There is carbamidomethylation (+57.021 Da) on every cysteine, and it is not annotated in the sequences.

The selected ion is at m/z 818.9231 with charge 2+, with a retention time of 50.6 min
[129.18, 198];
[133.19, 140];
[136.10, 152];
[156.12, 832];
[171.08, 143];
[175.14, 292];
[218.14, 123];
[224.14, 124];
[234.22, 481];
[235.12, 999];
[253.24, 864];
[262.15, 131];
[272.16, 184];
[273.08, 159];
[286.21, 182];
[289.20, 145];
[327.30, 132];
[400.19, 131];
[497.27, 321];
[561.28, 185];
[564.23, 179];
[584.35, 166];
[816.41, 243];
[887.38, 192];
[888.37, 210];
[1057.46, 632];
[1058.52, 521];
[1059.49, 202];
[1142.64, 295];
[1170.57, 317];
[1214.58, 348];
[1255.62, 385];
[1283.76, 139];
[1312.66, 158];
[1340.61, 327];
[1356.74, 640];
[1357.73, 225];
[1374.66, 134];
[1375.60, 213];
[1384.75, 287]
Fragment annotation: y(1) at 156.12, y(2) at 253.24, b(2) at 272.16, b(3) at 400.19, b(4) at 497.27, b(7) at 816.41, b(10) at 1057.46, b(11) at 1170.57, b(12) at 1283.76, b(13) at 1384.75, y(2)-H2O at 235.12, a(1) at 129.18, a(11) at 1142.64, b(10) M+1 at 1058.52
Candidate: RDQPAFTPSGILTPH, 99%
PTMs: none
Formula: C73H113N21O22
Theoretical neutral mass: 1635.8369 Da
Mass error: -3.2 ppm
Cleavages seen: 9 of 14
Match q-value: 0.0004
Protein: 5'-3' exoribonuclease 2 (XRN2, Q9H0D6)
Protein positions: 427-441
Protein's organism: Homo sapiens

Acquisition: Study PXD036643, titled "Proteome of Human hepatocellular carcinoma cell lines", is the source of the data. Taxon: Homo sapiens. Sample details: run type: fraction series; strain: HCCLM3; material: cultured cells; health: hepatocellular carcinoma; medium: DMEM with 10% fetal bovine serum; extract: whole-cell lysate tryptic peptides, high-pH reversed-phase fractionated; fraction: 5. Protein cleavage by trypsin. Instrument used: Q Exactive HF. Fragmentation used: HCD. Expect fragment mass errors of up to 0.5 m/z.